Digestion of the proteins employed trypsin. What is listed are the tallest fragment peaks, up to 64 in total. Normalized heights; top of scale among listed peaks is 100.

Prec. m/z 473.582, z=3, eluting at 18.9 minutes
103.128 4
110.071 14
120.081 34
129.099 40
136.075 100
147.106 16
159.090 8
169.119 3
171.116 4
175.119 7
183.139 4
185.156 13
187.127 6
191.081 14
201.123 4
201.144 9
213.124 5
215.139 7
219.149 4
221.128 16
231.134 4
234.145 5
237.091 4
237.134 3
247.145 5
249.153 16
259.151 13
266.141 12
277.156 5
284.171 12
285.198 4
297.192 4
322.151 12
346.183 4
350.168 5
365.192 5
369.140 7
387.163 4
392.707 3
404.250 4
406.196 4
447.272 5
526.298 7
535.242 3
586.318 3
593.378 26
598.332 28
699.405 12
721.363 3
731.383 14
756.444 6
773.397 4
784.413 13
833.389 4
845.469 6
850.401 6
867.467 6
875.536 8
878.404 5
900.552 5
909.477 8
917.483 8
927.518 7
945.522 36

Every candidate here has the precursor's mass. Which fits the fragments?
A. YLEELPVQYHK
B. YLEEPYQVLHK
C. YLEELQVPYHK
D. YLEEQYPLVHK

D: YLEEQYPLVHK. Looking at matched b and y ions, we get 4 for A, 4 for B, 4 for C and 7 for D.

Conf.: 0.99
Fragment matches: 110.071 Imm-H; 136.075 Imm-Y; 277.156 b2; 284.171 y2; 297.192 y5²⁺; 406.196 b3; 447.272 internal PLVH; 535.242 b4; 593.378 y5; 756.444 y6; 867.467 y7-NH3